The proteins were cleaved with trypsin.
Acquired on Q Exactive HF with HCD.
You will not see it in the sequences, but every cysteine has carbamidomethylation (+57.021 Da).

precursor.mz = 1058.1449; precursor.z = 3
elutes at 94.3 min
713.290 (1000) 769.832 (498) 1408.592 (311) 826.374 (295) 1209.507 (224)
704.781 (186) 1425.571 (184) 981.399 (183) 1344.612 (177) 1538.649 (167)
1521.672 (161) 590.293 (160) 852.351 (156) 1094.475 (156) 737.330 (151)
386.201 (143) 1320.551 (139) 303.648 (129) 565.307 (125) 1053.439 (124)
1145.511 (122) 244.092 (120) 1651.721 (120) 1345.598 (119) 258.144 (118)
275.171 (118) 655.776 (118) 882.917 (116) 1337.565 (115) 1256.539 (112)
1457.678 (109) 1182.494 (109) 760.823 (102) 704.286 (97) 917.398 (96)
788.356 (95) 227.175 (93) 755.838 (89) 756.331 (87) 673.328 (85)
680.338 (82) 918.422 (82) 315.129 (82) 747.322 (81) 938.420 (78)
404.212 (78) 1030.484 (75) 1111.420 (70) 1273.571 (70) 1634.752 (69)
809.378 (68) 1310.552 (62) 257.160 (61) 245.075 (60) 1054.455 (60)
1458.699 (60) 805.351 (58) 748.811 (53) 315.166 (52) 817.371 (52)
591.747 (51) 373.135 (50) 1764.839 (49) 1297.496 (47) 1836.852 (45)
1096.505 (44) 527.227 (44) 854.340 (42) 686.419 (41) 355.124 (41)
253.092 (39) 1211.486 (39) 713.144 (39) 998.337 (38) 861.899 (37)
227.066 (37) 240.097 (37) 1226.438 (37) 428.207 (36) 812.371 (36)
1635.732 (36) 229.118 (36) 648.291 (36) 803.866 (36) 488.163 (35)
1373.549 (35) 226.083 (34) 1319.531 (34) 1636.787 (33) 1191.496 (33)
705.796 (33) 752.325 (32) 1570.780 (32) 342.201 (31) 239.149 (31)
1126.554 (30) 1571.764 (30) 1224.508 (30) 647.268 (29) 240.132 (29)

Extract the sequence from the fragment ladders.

Charge 3+ and m/z 1058.1449 put the neutral mass of the precursor at 3171.413 Da.

y series, C-terminal end first, starting from the mass of water plus a proton (19.018):
y2 275.171: +256.153 = a gap, perhaps K + Q
y3 404.212: +129.041 = E
y4 590.293: +186.081 = W
y5 737.330: +147.037 = M(+15.99)
y6 852.351: +115.021 = D
y7 981.399: +129.048 = E
y8 1094.475: +113.076 = L/I
y9 1209.507: +115.032 = D
y10 1337.565: +128.058 = Q
y11 1408.592: +71.027 = A
y12 1521.672: +113.080 = L/I
y13 1634.752: +113.080 = L/I
From the end of the y ladder to the whole peptide (MH+): 1537.67 = residues not identified by this step

Start at 1.007 (a proton) and follow the b series from the N-terminus:
b? 315.166: +314.159 = a gap, perhaps K + W
b? 565.307: +250.141 = a gap, perhaps H + L/I
b? 680.338: +115.031 = D
b? 809.378: +129.040 = E
b? 938.420: +129.042 = E
b? 1053.439: +115.019 = D
b? 1182.494: +129.055 = E
b? 1310.552: +128.058 = Q
b? 1425.571: +115.019 = D
b? 1538.649: +113.078 = L/I
b? 1651.721: +113.072 = L/I

Together the steps give <gap 314.159><gap 250.141>DEEDEQDLLLAQDLEDM[+15.9949]WE<gap 256.153>, with each open stretch written as its mass. Leu and Ile weigh the same, so both are written L.

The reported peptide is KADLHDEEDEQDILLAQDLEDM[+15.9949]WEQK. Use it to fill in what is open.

314.159 = KAD (calculated 314.159)
250.141 = LH (calculated 250.143)
256.153 = QK (calculated 256.154)
Peptide mass: 3171.419 Da (calculated).

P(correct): 0.99
Labelled peaks: 713.290 is b12^2, 769.832 is b13^2, 1408.592 is y11, 826.374 is b14^2, 1209.507 is y9, 704.781 is b12-NH3^2, 1425.571 is b12, 981.399 is y7, 1344.612 is y11-CH4SO, 1538.649 is b13, 1521.672 is y12, 590.293 is y4, 852.351 is y6, 1094.475 is y8, 737.330 is y5, 386.201 is y3-H2O, 1320.551 is y10-NH3, 565.307 is b5, 1053.439 is b9, 1145.511 is y9-CH4SO, 244.092 is int QD, 1651.721 is b14, 258.144 is y2-NH3, 275.171 is y2, 655.776 is b11^2, 882.917 is b15^2, 1337.565 is y10, 1457.678 is y12-CH4SO, 1182.494 is b10, 760.823 is b13-H2O^2, 704.286 is b12-H2O^2, 917.398 is y7-CH4SO, 788.356 is y6-CH4SO, 227.175 is int IL, 673.328 is y5-CH4SO, 680.338 is b6, 918.422 is b16^2, 315.129 is int AQD, 938.420 is b8, 404.212 is y3, 1030.484 is y8-CH4SO, 1273.571 is y10-CH4SO, 1634.752 is y13, 809.378 is b7, 1310.552 is b11, 257.160 is y2-H2O, 245.075 is int DE, 315.166 is b3, 817.371 is b14-H2O^2, 591.747 is b10^2, 373.135 is int DEQ, 1764.839 is b15, 1096.505 is b19^2, 527.227 is b9^2, 355.124 is int DEQ-H2O, 253.092 is int HD, 227.066 is int DE-H2O, 229.118 is int DL, 488.163 is int DEQD, 1191.496 is y9-H2O, 1570.780 is y13-CH4SO, 342.201 is int DIL, 647.268 is b11-NH3^2